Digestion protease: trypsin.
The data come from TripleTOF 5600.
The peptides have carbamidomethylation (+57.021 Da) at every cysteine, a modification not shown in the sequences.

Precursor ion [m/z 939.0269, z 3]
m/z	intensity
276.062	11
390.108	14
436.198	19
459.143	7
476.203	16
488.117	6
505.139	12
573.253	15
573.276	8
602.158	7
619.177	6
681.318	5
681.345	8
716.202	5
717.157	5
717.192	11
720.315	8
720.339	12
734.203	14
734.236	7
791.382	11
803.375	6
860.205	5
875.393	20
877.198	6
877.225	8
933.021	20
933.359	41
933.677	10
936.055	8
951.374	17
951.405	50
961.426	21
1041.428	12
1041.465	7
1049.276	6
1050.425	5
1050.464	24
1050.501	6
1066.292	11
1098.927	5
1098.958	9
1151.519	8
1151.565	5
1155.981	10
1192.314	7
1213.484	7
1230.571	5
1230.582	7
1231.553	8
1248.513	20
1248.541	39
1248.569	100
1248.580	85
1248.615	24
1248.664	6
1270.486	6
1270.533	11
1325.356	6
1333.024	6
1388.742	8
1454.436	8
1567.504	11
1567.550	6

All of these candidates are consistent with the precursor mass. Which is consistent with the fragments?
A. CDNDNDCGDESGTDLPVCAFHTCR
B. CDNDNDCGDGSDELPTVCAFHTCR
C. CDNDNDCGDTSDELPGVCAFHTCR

B fits best.

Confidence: 99%
Peak identities: 276.062 b2+; 390.108 b3+; 436.198 y3+; 476.203 y7++; 488.117 b4-NH3+; 505.139 b4+; 573.253 y4+; 602.158 b5-NH3+; 619.177 b5+; 681.318 y11++; 716.202 b6-H2O+; 717.192 b6-NH3+; 720.315 y5+; 734.203 b6+; 803.375 y13++; 875.393 y15++; 877.198 b7-NH3+; 933.021 parent-H2O+++; 933.359 parent-NH3+++; 951.405 y7+; 961.426 y17++; 1041.428 y18++; 1049.276 b9-NH3+; 1050.464 y8+; 1066.292 b9+; 1098.927 y19++; 1151.519 y9+; 1155.981 y20++; 1192.314 b11-H2O+; 1213.484 y21++; 1230.571 y10-H2O+; 1231.553 y10-NH3+; 1248.569 y10+; 1270.486 y22++; 1325.356 b12+; 1567.504 b14+